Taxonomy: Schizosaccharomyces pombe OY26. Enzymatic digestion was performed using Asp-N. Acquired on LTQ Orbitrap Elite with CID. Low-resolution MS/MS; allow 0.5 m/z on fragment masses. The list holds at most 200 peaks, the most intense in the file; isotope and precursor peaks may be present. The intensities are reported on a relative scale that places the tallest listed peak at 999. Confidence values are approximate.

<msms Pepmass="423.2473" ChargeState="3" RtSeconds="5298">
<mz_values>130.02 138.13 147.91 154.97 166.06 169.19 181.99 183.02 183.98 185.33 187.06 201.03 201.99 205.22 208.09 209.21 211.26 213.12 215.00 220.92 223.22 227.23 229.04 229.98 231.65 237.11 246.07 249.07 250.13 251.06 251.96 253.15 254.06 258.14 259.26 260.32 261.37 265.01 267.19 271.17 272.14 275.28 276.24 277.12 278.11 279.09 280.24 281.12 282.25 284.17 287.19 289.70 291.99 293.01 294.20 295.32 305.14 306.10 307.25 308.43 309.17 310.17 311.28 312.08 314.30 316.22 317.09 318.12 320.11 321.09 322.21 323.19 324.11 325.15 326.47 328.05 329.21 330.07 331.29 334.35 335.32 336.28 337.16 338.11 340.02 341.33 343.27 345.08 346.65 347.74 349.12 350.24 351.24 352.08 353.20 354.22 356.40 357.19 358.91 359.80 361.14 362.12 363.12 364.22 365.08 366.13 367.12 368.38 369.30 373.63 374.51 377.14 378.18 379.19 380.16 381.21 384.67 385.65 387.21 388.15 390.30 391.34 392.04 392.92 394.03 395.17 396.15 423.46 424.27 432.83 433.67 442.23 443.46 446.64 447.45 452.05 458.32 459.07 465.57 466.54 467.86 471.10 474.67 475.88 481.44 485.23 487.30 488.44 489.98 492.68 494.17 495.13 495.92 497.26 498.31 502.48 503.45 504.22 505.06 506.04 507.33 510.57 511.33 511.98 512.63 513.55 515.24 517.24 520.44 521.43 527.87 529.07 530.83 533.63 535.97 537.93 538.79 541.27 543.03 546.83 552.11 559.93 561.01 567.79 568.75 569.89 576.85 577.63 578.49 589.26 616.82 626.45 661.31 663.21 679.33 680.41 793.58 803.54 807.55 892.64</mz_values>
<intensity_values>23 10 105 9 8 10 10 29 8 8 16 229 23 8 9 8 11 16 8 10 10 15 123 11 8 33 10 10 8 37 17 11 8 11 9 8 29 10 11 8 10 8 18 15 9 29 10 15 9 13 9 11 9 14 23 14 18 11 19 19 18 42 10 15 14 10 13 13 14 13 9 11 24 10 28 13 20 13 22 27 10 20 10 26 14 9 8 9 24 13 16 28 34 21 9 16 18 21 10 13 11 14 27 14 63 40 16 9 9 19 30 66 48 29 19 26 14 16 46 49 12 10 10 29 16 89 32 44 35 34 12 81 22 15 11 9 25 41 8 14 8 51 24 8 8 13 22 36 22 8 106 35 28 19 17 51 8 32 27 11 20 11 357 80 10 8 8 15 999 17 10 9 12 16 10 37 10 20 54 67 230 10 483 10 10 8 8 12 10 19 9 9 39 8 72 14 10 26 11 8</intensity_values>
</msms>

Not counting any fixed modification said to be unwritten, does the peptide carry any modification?
None.

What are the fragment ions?
147.91 y1 +E, 803.54 y7, 520.44 y9²⁺ +VH, 229.04 b2 +DL, 679.33 b6, 561.01 b10²⁺, 130.02 y1-H2O, 511.33 y9-H2O²⁺, 395.17 b7-H2O²⁺, 552.11 b10-H2O²⁺, 201.03 a2, 680.41 b6+i

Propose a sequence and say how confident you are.
DLVHTIKVTLE (99%)

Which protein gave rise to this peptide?
Mitochondrial protein import protein mas5 (mas5, O74752), residues 109 to 119.

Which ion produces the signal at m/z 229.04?
That peak, m/z 229.04, is b2: the first 2 residues (DL), charge 1+.

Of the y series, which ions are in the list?
y1, y7 and y9.

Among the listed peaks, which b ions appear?
b2, b6 and b10.